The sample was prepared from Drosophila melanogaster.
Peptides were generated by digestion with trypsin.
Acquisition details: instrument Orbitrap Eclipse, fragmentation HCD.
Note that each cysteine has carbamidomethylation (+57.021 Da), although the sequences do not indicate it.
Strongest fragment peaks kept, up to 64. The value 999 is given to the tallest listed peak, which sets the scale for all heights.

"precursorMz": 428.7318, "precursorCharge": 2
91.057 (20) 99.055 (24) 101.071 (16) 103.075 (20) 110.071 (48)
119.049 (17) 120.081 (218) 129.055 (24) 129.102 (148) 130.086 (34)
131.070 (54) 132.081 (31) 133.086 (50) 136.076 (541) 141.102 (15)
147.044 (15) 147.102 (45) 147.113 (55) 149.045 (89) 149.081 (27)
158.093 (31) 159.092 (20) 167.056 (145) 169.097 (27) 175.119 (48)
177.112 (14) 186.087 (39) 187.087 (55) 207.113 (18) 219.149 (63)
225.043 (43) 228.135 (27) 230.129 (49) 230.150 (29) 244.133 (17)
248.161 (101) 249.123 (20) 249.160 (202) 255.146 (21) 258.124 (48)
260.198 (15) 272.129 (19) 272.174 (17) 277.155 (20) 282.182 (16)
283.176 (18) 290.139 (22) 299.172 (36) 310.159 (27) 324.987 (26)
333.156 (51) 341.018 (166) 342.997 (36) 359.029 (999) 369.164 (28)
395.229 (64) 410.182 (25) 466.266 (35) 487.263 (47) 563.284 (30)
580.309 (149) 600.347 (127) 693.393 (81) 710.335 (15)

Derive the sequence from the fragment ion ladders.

Since the precursor at m/z 428.7318 has charge 2+, its neutral mass is 855.449 Da.

The y series is read from the C-terminus and starts from water plus a proton (19.018):
y1 147.113: +128.095 = K
y2 248.161: +101.048 = T
y3 395.229: +147.068 = F
y4 466.266: +71.037 = A
y5 580.309: +114.043 = N
y6 693.393: +113.084 = L/I
Subtracting the last y ion from MH+: 163.06 = Y

Peptide matched to the spectrum: YLNAFTK, computed mass 855.449 Da. These steps cannot tell L from I.

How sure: 0.99
Interpreted peaks:
120.081: F immonium
129.102: y1-H2O
130.086: y1-NH3
136.076: Y immonium
147.113: y1
230.150: y2-H2O
248.161: y2
249.160: a2
277.155: b2
299.172: int(LNA)
333.156: int(NAF)
395.229: y3
466.266: y4
563.284: y5-NH3
580.309: y5
693.393: y6